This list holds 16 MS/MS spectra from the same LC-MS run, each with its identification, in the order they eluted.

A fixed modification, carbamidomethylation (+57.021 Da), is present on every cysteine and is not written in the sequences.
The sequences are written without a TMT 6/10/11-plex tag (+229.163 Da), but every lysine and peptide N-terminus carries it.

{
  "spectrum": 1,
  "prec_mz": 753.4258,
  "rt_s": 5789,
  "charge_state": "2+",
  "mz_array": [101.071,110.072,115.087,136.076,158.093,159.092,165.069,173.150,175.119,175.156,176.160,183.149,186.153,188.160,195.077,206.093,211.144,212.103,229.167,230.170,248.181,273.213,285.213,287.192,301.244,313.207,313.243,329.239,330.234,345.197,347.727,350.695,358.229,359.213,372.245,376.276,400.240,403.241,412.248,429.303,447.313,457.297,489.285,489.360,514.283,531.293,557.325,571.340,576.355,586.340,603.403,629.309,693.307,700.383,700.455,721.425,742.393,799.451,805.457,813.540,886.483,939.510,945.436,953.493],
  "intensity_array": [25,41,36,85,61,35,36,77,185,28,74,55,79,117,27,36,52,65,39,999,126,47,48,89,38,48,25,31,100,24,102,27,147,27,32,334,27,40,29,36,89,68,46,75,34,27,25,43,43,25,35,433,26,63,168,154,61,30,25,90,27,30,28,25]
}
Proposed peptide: GAVNEVSAPLYR with an M+1 precursor (confident, 99%)
Precursor neutral mass: 1504.837 Da (M+1 peak) | Residues whose order the peaks leave open: A8-Y11
Ion assignments:
136.076: Imm-Y
158.093: y1-NH3
175.119: y1
230.170: tag ion
287.192: b1
330.234: a2
358.229: b2
429.303: a3
457.297: b3
531.293: y4-NH3
571.340: b4
700.383: b5
799.451: b6
805.457: y7
886.483: b7
939.510: b8-H2O

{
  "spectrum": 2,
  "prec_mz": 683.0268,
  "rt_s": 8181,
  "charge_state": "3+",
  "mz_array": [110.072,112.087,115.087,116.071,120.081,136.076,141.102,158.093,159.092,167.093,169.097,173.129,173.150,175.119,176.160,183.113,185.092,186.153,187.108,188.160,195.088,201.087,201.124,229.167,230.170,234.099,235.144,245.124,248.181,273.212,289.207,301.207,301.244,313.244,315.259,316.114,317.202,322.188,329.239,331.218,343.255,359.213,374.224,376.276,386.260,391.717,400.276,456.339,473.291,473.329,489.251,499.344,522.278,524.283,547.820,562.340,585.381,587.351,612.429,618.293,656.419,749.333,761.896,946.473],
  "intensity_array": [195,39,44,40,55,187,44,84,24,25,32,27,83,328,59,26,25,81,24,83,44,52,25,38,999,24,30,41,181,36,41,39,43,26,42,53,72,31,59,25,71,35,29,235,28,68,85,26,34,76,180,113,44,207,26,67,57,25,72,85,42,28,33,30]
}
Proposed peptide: SGDEMTSLKDYVSR with an M+1 precursor (confident, 99%)
Precursor neutral mass: 2046.059 Da (M+1 peak) | Residues whose order the peaks leave open: T6-D10, Y11-S13
Ion assignments:
112.087: Imm-R-NH3
136.076: Imm-Y
158.093: y1-NH3
175.119: y1
230.170: tag ion
245.124: y2-NH3
289.207: a1
317.202: b1
374.224: b2
489.251: b3
524.283: y4
618.293: b4
749.333: b5
761.896: b10^2+

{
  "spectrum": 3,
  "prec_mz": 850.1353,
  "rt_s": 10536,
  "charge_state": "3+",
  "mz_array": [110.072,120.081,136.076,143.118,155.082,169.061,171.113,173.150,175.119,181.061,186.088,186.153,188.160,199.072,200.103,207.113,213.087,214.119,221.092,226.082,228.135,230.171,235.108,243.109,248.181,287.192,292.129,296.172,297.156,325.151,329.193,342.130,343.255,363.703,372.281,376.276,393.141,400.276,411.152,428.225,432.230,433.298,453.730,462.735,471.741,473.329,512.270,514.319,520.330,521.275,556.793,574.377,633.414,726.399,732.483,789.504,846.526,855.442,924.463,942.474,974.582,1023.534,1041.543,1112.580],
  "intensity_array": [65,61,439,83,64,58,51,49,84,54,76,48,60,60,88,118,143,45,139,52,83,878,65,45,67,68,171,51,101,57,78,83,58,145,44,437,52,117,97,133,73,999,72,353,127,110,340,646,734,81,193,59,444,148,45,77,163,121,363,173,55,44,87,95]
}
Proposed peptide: GINPDESVAYGAAVQGGVLSGK with an M+1 precursor (confident, 99%)
Precursor neutral mass: 2547.384 Da (M+1 peak) | Residues whose order the peaks leave open: P4-D5, Y10-V14
Ion assignments:
136.076: Imm-Y
143.118: int VA-CO
171.113: int VA
186.088: int QG
200.103: int GAA
207.113: int AY-CO
213.087: int PD
214.119: int GGV
221.092: int YG
228.135: int IN
230.171: tag ion
235.108: int AY
243.109: int QGG
287.192: b1
292.129: int AYG
342.130: int PDE
372.281: a2
376.276: y1
400.276: b2
433.298: y2
514.319: b3
520.330: y3
633.414: y4
726.399: b5
732.483: y5
789.504: y6
846.526: y7
855.442: b6
924.463: b7-H2O
942.474: b7
974.582: y8
1023.534: b8-H2O
1041.543: b8
1112.580: b9

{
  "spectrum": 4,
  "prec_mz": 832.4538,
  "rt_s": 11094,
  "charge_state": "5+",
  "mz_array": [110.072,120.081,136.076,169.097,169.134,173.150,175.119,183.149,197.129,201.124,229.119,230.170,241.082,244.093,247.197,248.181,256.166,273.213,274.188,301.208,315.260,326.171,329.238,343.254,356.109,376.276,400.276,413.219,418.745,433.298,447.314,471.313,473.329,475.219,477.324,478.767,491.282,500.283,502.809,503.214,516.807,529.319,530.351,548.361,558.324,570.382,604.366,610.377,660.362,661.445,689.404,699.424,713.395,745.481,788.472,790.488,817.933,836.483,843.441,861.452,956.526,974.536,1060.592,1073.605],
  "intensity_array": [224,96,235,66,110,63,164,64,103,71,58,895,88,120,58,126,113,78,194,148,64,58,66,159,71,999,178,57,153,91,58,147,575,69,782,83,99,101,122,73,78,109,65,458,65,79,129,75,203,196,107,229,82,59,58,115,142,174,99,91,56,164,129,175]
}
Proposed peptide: LQVEHPVTEGVTDVNVPATQLHIAM(ox)GIPLHNVPEVR with an M+3 precursor (fairly confident, 85%)
Precursor neutral mass: 4157.233 Da (M+3 peak) | Residues whose order the peaks leave open: P6-V7, T8-G10, V11-D13, V14-I27, P28-H30, N31-V32, P33-E34
Ion assignments:
110.072: Imm-H
175.119: y1
230.170: tag ion
274.188: y2
315.260: a1
326.171: int VPE
343.254: b1
418.745: b5^2+
471.313: b2
500.283: y4
516.807: b7^2+
558.324: b8-H2O^2+
570.382: b3
660.362: b10^2+
699.424: b4
713.395: y6
817.933: b13^2+
836.483: b5
1060.592: y9

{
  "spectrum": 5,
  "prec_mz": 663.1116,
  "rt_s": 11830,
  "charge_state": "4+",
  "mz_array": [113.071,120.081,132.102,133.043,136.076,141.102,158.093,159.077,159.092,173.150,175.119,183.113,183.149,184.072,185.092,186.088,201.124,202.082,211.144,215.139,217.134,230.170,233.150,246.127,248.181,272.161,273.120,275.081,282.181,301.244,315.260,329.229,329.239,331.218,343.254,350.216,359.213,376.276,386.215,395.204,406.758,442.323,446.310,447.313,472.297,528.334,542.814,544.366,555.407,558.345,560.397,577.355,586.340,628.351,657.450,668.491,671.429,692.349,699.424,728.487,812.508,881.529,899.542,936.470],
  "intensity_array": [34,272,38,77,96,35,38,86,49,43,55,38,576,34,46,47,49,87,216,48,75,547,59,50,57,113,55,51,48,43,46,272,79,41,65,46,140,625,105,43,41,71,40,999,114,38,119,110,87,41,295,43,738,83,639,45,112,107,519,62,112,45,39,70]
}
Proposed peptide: EINILSNASCTTNCLAPLAK with an M+1 precursor (confident, 99%)
Precursor neutral mass: 2648.417 Da (M+1 peak) | Residues whose order the peaks leave open: N7-L15
Ion assignments:
133.043: Imm-C(cam)
158.093: int NA-CO
159.077: int AS
183.113: int LS-H2O
183.149: int PL-CO
184.072: int SN-H2O
186.088: int NA
201.124: int LS
202.082: int SN
211.144: int PL
230.170: tag ion
273.120: int SNA
275.081: int NC
282.181: int LAP
329.229: y4^2+
331.218: a1
359.213: b1
376.276: y1
447.313: y2
472.297: b2
558.345: a3
560.397: y3
586.340: b3
657.450: y4
671.429: a4
699.424: b4
728.487: y5
812.508: b5
881.529: b6-H2O
899.542: b6

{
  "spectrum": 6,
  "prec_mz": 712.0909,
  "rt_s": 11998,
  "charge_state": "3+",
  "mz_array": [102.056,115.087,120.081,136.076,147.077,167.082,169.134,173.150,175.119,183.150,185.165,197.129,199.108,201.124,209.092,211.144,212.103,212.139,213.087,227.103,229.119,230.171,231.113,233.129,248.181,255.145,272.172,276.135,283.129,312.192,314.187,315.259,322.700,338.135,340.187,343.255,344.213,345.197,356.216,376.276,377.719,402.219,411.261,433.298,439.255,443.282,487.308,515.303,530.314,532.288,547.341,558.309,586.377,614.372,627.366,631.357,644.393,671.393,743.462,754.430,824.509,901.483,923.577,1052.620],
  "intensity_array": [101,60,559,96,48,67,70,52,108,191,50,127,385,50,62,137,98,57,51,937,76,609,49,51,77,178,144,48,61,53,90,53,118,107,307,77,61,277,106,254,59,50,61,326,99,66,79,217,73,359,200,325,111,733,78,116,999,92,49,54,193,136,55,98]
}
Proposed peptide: N(deam)GLVPIVEPEIVPNGK (confident, 98%)
Precursor neutral mass: 2133.251 Da | Residues whose order the peaks leave open: P5-I6, P9-I11
Ion assignments:
102.056: Imm-E
230.171: tag ion
314.187: y4-NH3^2+
322.700: y4^2+
340.187: int PEI
345.197: b1
376.276: y1
402.219: b2
433.298: y2
439.255: int PIVE
487.308: a3
515.303: b3
530.314: y3-NH3
547.341: y3
586.377: a4
614.372: b4
627.366: y4-NH3
644.393: y4
743.462: y5
824.509: b6
923.577: b7
1052.620: b8

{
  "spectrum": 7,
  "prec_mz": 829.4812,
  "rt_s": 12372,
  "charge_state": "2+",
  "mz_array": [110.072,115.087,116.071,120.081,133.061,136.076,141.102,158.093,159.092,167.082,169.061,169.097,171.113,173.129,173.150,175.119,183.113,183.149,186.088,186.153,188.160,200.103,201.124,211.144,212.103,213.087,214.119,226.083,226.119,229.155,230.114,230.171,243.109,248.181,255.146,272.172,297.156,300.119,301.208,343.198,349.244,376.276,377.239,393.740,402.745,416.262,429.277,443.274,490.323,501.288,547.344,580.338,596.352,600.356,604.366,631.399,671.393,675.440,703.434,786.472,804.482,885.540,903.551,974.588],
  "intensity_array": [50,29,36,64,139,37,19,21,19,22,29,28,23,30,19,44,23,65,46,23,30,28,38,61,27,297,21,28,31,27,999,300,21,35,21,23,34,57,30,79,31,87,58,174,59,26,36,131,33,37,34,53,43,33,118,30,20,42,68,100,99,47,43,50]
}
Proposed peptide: FLGGVTVAQGGVLPN (confident, 99%)
Precursor neutral mass: 1656.948 Da | Termini: one end was not made by the enzyme | Residues whose order the peaks leave open: Q9-V12
Ion assignments:
120.081: Imm-F
133.061: y1
158.093: int QG-CO
171.113: int LG
173.129: int VT-CO
183.113: int VT-H2O
183.149: int LP-CO
186.088: int QG
200.103: int AQ
201.124: int VT
211.144: int LP
212.103: y2-H2O
213.087: y2-NH3
214.119: int GGV
230.114: y2
230.171: tag ion
243.109: int QGG
343.198: y3
349.244: a1
377.239: b1
490.323: b2
547.344: b3
604.366: b4
675.440: a5
703.434: b5
786.472: b6-H2O
804.482: b6
885.540: b7-H2O
903.551: b7
974.588: b8

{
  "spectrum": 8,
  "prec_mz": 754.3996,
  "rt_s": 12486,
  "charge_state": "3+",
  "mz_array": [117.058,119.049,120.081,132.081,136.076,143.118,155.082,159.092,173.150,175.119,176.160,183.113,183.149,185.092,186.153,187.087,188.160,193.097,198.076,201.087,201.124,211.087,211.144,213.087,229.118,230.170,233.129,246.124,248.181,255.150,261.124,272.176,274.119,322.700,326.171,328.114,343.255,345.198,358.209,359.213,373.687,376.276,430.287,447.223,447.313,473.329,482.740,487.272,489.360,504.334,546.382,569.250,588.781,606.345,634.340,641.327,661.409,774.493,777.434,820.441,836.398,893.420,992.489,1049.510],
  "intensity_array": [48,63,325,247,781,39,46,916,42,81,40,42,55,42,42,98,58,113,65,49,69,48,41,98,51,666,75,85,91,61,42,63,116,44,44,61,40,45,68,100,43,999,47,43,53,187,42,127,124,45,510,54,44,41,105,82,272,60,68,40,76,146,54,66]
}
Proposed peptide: EQFSDGVGYSWIDGLK with an M+2 precursor (confident, 99%)
Precursor neutral mass: 2260.177 Da (M+2 peak) | Residues whose order the peaks leave open: S4-D5, Y9-W11
Ion assignments:
120.081: Imm-F
136.076: Imm-Y
159.092: Imm-W
201.124: int ID-CO
229.118: int ID
230.170: tag ion
246.124: int SW-CO
274.119: int SW
359.213: b1
376.276: y1
487.272: b2
489.360: y2
546.382: y3
606.345: a3
634.340: b3
661.409: y4
774.493: y5
836.398: b5
893.420: b6
992.489: b7
1049.510: b8

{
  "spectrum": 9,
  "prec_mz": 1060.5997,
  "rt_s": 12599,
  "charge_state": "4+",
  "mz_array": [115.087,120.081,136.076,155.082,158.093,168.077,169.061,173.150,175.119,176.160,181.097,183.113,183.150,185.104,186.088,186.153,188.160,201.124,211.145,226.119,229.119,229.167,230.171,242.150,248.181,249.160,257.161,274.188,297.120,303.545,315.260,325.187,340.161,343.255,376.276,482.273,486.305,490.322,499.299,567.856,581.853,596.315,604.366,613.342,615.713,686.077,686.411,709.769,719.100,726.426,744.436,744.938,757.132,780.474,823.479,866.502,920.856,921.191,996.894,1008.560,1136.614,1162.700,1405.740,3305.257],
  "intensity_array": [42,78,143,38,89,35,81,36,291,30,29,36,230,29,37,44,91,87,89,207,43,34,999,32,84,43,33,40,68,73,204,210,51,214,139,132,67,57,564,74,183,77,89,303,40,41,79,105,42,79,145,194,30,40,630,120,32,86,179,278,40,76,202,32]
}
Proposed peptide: IFNGSGKPIDKGPGVLAEEYLDIQGQPINPQVR with an M+2 precursor (confident, 99%)
Precursor neutral mass: 4238.370 Da (M+2 peak) | Residues whose order the peaks leave open: G4-K7, P8-D10, G12-G14, L16-A17, L21-D22, G25-Q26, P30-Q31
Ion assignments:
120.081: Imm-F
136.076: Imm-Y
155.082: int GP
158.093: y1-NH3
175.119: y1
183.150: int PI-CO
186.088: int QG
201.124: int ID-CO
211.145: int PI
226.119: int QP
229.119: int ID
230.171: tag ion
242.150: int IQ
257.161: y2-NH3
274.188: y2
315.260: a1
325.187: int PIN
340.161: int NPQ
343.255: b1
482.273: y4-NH3
490.322: b2
499.299: y4
581.853: b7^2+
596.315: y5-NH3
604.366: b3
613.342: y5
615.713: b11^3+
686.077: b14^3+
686.411: b14^3+ isotope
719.100: b15^3+
726.426: y6
744.436: b10^2+
744.938: b10^2+ isotope
780.474: b17^3+
823.479: y7
866.502: b19^3+
920.856: b20^3+
921.191: b20^3+ isotope
996.894: b22^3+
1008.560: y9
1136.614: y10
1162.700: b7

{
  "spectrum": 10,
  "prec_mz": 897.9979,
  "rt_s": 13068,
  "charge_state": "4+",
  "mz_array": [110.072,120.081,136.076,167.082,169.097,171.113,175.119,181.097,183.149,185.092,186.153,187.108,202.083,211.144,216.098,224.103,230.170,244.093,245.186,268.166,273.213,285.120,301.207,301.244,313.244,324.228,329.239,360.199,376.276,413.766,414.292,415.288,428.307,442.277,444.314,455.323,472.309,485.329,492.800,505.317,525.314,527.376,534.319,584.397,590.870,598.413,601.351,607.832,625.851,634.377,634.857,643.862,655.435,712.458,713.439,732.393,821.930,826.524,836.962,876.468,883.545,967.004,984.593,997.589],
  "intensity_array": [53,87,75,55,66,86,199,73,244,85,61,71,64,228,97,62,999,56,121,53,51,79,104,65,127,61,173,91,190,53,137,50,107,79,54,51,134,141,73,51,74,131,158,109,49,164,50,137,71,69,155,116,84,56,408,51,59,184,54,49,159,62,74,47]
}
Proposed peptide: VVGIDLGTTNSVVAVMEGGKPTVITNSEGQR with an M+2 precursor (fairly confident, 90%)
Precursor neutral mass: 3587.962 Da (M+2 peak) | Residues whose order the peaks leave open: T9-V15, M16-E17, G18-E28, G29-Q30
Ion assignments:
175.119: y1
230.170: tag ion
244.093: int EGG
301.244: a1
329.239: b1
360.199: y3
428.307: b2
472.309: int GGK
485.329: b3
598.413: b4
601.351: int EGGK
655.435: int KPTV
713.439: b5
826.524: b6
836.962: y14^2+
883.545: b7
967.004: y16^2+
984.593: b8

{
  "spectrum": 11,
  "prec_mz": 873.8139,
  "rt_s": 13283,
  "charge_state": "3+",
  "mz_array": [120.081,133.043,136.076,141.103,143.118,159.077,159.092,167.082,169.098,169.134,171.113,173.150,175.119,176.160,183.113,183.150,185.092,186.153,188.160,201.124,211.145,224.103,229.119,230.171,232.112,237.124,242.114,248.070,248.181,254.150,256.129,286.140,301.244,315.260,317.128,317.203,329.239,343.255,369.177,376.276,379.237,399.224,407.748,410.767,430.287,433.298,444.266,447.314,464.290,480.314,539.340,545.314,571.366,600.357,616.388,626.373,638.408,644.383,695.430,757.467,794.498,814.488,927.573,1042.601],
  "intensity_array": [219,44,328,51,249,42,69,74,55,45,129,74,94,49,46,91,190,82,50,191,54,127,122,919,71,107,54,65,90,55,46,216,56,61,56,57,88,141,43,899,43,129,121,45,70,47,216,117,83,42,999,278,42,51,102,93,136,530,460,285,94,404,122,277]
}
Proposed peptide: VDTVIGIDLGTTYSCVGVYK with an M+1 precursor (confident, 99%)
Precursor neutral mass: 2618.420 Da (M+1 peak) | Residues whose order the peaks leave open: L9-C15
Ion assignments:
133.043: Imm-C(cam)
136.076: Imm-Y
143.118: int IG-CO
159.077: int GT
171.113: int IG
183.113: int TV-H2O
201.124: int TV
229.119: int ID
230.171: tag ion
248.070: int SC
286.140: int GID
301.244: a1
317.128: int CVG
329.239: b1
376.276: y1
399.224: int IGID
444.266: b2
539.340: y2
545.314: b3
616.388: a4
626.373: b4-H2O
638.408: y3
644.383: b4
695.430: y4
757.467: b5
794.498: y5
814.488: b6
927.573: b7
1042.601: b8

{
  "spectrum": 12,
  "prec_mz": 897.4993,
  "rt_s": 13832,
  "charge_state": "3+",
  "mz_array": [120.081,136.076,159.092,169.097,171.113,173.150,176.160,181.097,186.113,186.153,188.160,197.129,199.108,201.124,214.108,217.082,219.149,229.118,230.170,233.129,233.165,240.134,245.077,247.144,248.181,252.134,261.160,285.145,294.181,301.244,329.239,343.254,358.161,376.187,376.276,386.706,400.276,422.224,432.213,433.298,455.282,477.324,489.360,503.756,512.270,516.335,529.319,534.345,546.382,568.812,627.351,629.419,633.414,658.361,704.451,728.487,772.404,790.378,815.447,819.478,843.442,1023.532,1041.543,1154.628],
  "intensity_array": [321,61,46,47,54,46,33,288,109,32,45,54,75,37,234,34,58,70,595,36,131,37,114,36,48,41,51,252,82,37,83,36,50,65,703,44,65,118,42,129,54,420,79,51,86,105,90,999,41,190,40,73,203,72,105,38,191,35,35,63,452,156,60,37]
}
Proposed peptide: VAEENAPTIVFIDEIDAVGTK with an M+1 precursor (confident, 99%)
Precursor neutral mass: 2689.476 Da (M+1 peak) | Residues whose order the peaks leave open: P7-T8, V10-I15
Ion assignments:
120.081: Imm-F
169.097: int AP
171.113: int AV
181.097: int PT-H2O
199.108: int PT
201.124: int ID-CO
217.082: int DE-CO
219.149: int VF-CO
229.118: int ID
230.170: tag ion
233.165: int FI-CO
245.077: int DE
247.144: int VF
261.160: int FI
301.244: a1
329.239: b1
358.161: int IDE
376.187: int FID
376.276: y1
400.276: b2
477.324: y2
516.335: y3-H2O
529.319: b3
534.345: y3
633.414: y4
658.361: b4
704.451: y5
772.404: b5
815.447: a6
819.478: y6
843.442: b6
1023.532: b8-H2O
1041.543: b8
1154.628: b9

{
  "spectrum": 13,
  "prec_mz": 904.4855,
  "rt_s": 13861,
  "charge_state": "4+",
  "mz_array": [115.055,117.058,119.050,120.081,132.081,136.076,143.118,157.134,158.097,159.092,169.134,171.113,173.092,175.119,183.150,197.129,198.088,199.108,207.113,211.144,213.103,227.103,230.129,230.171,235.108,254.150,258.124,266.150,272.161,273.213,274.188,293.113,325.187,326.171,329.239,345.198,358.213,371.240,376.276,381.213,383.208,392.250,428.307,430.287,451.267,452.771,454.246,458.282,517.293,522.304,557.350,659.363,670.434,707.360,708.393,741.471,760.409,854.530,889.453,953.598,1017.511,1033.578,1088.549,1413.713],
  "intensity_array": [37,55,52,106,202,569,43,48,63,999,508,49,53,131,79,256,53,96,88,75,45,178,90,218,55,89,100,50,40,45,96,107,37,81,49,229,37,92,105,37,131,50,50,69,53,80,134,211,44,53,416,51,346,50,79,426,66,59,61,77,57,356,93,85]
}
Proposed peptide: DIVIAYEPVWAIGTGLTATPEVAQETHAYIR with an M+1 precursor (confident, 99%)
Precursor neutral mass: 3613.913 Da (M+1 peak) | Residues whose order the peaks leave open: Y6-E7, P8-T19, P20-V22, Y29-I30
Ion assignments:
136.076: Imm-Y
143.118: int IG-CO
159.092: Imm-W
169.134: int PV-CO
171.113: int IG
173.092: int TA
175.119: y1
197.129: int PV
199.108: int TP
207.113: int AY-CO
227.103: int EP
230.129: int WA-CO
230.171: tag ion
235.108: int AY
254.150: int IGT-H2O
258.124: int WA
272.161: int IGT
293.113: int YE
326.171: int EPV
345.198: b1
383.208: int PVW
430.287: a2
451.267: y3
454.246: int PVWA
458.282: b2
522.304: y4
557.350: b3
659.363: y5
670.434: b4
707.360: y12^2+
741.471: b5
760.409: y6
889.453: y7
1017.511: y8
1033.578: b7
1088.549: y9
1413.713: y12

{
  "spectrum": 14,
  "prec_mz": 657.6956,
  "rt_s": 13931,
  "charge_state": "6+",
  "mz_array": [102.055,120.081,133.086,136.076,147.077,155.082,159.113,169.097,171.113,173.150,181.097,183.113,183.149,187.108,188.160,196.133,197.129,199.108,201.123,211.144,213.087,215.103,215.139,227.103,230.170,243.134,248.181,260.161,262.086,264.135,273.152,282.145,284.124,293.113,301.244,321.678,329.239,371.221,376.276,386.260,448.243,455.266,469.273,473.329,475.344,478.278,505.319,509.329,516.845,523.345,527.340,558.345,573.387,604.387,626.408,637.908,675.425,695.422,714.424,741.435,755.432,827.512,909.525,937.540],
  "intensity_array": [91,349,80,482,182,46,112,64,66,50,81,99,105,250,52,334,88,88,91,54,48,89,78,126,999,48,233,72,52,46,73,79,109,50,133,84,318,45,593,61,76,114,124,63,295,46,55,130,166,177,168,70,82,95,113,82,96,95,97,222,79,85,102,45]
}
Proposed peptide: VPTVDVSVVDLTCELETPTTYDEIKAEVK with an M+3 precursor (fairly confident, 90%)
Precursor neutral mass: 3940.130 Da (M+3 peak) | Residues whose order the peaks leave open: P2-T3, V6-Y21
Ion assignments:
102.055: Imm-E
136.076: Imm-Y
230.170: tag ion
301.244: a1
329.239: b1
376.276: y1
475.344: y2
509.329: b3-H2O
516.845: y5^2+
527.340: b3
558.345: int KAE
573.387: y6^2+
604.387: y3
626.408: b4
637.908: y7^2+
675.425: y4
695.422: y8^2+
741.435: b5
909.525: b7-H2O

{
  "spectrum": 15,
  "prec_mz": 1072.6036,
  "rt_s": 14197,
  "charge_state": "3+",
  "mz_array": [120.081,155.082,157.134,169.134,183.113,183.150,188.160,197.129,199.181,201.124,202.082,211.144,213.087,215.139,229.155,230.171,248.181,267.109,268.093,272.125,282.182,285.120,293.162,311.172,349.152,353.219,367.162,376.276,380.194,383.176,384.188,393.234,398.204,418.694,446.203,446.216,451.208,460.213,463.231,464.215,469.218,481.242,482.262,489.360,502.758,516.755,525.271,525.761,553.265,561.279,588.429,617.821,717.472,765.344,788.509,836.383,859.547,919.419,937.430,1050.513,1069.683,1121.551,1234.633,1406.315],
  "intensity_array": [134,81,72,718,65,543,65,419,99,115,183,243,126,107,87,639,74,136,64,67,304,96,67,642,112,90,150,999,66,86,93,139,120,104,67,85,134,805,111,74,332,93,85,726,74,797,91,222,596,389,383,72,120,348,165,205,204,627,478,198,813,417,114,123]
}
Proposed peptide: YCPDATLAIISNPVNSTVPIAAEVLK with an M+1 precursor (confident, 98%)
Precursor neutral mass: 3214.789 Da (M+1 peak) | Residues whose order the peaks leave open: P3-D4, I10-V18, P19-I20
Ion assignments:
169.134: int PV-CO
183.113: int IS-H2O
183.150: int PI-CO
197.129: int PV
201.124: int IS
202.082: int SN
211.144: int PI
213.087: int PD
215.139: int TL
230.171: tag ion
272.125: int AAE
282.182: int PIA
311.172: int NPV
353.219: int PIAA
376.276: y1
393.234: b1
398.204: int SNPV
482.262: int PIAAE
489.360: y2
525.271: a2
553.265: b2
588.429: y3
717.472: y4
765.344: b4
788.509: y5
836.383: b5
859.547: y6
919.419: b6-H2O
937.430: b6
1050.513: b7
1069.683: y8
1121.551: b8
1234.633: b9

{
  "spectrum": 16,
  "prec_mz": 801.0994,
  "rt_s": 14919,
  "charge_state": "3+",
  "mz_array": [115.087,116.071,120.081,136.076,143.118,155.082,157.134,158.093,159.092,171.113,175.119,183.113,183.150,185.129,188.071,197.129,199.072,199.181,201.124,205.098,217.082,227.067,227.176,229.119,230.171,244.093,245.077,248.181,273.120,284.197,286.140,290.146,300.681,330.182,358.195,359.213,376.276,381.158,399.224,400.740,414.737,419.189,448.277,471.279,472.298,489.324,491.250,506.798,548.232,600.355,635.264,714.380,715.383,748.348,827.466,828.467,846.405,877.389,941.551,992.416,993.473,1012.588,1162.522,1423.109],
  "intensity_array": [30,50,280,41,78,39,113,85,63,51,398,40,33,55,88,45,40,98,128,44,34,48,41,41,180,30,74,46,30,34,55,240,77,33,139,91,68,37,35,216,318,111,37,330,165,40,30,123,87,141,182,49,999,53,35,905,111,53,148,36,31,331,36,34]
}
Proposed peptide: ELQDIIAILGLDELSEEDR with an M+1 precursor (confident, 99%)
Precursor neutral mass: 2400.276 Da (M+1 peak) | Residues whose order the peaks leave open: G10-L11
Ion assignments:
143.118: int LG-CO
157.134: int IA-CO
158.093: y1-NH3
171.113: int LG
175.119: y1
183.113: int LS-H2O
185.129: int IA
199.072: int SE-H2O
199.181: int II-CO
201.124: int LS
217.082: int SE
227.067: int DE-H2O
227.176: int II
229.119: int DI
230.171: tag ion
244.093: int QD
245.077: int DE
273.120: y2-NH3
284.197: int ILG
286.140: int GLD
290.146: y2
359.213: b1
399.224: int LGLD
419.189: y3
472.298: b2
548.232: y4
600.355: b3
635.264: y5
715.383: b4
748.348: y6
828.467: b5
877.389: y7
941.551: b6
992.416: y8
1012.588: b7
1162.522: y10

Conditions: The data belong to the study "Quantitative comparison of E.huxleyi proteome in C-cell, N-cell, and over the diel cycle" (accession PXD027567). Organism of origin: Emiliania huxleyi. Quantitative TMT proteomics of whole-cell Emiliania huxleyi proteome over a 24 hour light/dark cycle, and comparing calcifying C-cells with non-calcifying N-cells. The design samples time points across the diel cycle. Cleavage enzyme: trypsin. Spectra were recorded on Q Exactive HF using HCD fragmentation.